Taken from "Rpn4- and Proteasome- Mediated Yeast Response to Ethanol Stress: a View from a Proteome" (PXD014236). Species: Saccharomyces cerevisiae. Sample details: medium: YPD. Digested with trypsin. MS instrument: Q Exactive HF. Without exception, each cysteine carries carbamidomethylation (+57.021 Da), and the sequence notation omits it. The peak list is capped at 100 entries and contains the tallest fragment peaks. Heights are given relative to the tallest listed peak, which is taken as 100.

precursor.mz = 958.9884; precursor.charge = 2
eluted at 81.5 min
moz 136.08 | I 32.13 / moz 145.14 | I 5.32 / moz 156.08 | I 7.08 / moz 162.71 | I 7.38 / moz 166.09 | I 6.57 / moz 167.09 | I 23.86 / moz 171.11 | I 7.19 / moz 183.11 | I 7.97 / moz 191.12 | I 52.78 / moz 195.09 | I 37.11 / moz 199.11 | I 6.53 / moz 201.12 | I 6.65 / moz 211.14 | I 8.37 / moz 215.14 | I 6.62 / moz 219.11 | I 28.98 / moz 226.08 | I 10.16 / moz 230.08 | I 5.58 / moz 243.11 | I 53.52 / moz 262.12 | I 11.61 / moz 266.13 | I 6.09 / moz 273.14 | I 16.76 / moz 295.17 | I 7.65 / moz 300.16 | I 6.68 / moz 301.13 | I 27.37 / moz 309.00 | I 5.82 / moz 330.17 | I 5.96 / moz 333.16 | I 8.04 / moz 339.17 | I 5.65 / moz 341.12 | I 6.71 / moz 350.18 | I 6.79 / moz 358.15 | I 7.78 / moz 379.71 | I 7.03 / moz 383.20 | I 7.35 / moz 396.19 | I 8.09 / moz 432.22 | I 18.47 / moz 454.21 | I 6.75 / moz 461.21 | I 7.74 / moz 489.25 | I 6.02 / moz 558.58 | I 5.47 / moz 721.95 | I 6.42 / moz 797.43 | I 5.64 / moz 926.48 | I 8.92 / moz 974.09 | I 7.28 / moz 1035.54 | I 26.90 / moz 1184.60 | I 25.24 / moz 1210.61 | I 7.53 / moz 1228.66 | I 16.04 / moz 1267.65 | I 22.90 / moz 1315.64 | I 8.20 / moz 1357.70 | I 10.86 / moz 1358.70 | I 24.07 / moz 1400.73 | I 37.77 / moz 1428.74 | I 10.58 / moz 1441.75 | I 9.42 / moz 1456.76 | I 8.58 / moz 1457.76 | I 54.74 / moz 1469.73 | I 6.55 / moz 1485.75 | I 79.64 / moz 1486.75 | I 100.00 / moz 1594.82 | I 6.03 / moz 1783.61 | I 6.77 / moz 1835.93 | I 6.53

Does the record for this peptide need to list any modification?
No.

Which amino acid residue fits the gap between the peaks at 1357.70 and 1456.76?
The residue mass of valine (V) is 99.07, which matches the gap of 99.06.

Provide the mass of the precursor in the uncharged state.
In daltons, 1915.962, from (m/z − 1.00728) × 2.

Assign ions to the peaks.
{"136.08": "immonium Y", "191.12": "a2", "219.11": "b2", "295.17": "y2", "333.16": "b3", "432.22": "y3", "461.21": "b4", "489.25": "y4", "1184.60": "b10", "1228.66": "y10", "1315.64": "b11", "1357.70": "y11", "1400.73": "a12", "1428.74": "b12", "1456.76": "y12", "1457.76": "a13", "1485.75": "b13", "1486.75": "b13 M+1"}

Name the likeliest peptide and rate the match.
AFNQVEIRPEMLGHYL, probability 0.99

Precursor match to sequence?
The theoretical m/z is 958.9880, which gives an error of +0.4 ppm.